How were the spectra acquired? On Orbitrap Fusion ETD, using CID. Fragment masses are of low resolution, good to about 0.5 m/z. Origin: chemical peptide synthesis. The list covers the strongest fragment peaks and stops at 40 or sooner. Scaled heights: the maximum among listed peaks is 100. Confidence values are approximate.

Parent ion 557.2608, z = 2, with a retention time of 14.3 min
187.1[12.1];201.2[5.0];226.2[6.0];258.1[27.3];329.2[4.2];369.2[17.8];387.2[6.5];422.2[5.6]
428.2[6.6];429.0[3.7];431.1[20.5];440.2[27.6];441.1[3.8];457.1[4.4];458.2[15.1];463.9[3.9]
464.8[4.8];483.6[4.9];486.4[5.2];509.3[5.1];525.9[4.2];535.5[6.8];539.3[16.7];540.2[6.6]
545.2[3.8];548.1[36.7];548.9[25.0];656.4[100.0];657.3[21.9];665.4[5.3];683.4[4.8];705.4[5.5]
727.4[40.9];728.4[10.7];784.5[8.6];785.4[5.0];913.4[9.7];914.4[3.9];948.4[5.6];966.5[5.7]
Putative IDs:
* EAGEAPKPGEE (99%)
Elemental formula: C46H72N12O20
Mass error: +7.6 ppm
Explained intensity: 71%
Backbone bonds with an ion: 5 of 10
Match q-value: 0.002
Precursor neutral mass: 1112.507 Da
Termini: one end was not made by the enzyme
Residues whose order the peaks leave open: E1-A2, P6-K7, P8-E11
Peaks accounted for:
187.1[12.1] [unassigned];201.2[5.0] [b2];226.2[6.0] [unassigned];258.1[27.3] [b3];329.2[4.2] [unassigned];369.2[17.8] [b4-18];387.2[6.5] [b4];422.2[5.6] [unassigned]
428.2[6.6] [unassigned];429.0[3.7] [y8^2];431.1[20.5] [y4];440.2[27.6] [b5-18];441.1[3.8] [b5-18 13C];457.1[4.4] [unassigned];458.2[15.1] [b5];463.9[3.9] [unassigned]
464.8[4.8] [unassigned];483.6[4.9] [unassigned];486.4[5.2] [unassigned];509.3[5.1] [unassigned];525.9[4.2] [unassigned];535.5[6.8] [unassigned];539.3[16.7] [unassigned];540.2[6.6] [unassigned]
545.2[3.8] [unassigned];548.1[36.7] [prec-18^2];548.9[25.0] [unassigned];656.4[100.0] [y6];657.3[21.9] [y6 13C];665.4[5.3] [b7-18];683.4[4.8] [b7];705.4[5.5] [unassigned]
727.4[40.9] [y7];728.4[10.7] [y7 13C];784.5[8.6] [unassigned];785.4[5.0] [unassigned];913.4[9.7] [y9];914.4[3.9] [y9 13C];948.4[5.6] [b10-18];966.5[5.7] [unassigned]